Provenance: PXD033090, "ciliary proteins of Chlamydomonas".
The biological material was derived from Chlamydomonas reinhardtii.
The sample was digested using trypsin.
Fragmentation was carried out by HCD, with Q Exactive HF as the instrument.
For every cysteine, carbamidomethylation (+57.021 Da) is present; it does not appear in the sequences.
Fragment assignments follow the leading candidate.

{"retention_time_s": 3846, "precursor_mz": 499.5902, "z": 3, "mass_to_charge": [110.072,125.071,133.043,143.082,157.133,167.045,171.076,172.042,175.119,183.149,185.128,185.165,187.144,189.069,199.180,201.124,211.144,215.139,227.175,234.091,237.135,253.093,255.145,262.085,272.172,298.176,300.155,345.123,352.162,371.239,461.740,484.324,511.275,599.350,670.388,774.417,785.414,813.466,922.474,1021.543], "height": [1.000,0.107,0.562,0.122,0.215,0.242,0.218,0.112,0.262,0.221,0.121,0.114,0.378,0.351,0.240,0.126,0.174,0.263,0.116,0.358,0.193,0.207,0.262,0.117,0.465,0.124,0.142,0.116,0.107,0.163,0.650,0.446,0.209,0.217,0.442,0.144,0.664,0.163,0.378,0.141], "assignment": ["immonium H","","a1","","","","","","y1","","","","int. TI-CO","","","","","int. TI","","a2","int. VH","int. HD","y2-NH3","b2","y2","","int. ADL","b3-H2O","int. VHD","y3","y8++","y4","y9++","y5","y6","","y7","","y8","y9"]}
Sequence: CTTIVHDADLVPR
Chance of being right: 0.99
Other possibilities: n/a
Chemical formula: C63H105N19O21S; Calculated monoisotopic mass: 1495.7453 Da; Explained intensity: 73%; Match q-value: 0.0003; Organism: Chlamydomonas reinhardtii; Precursor neutral mass: 1495.749 Da; Cleavage: one end was not made by the enzyme; Residues the ladder does not order: C1-T2, T3-I4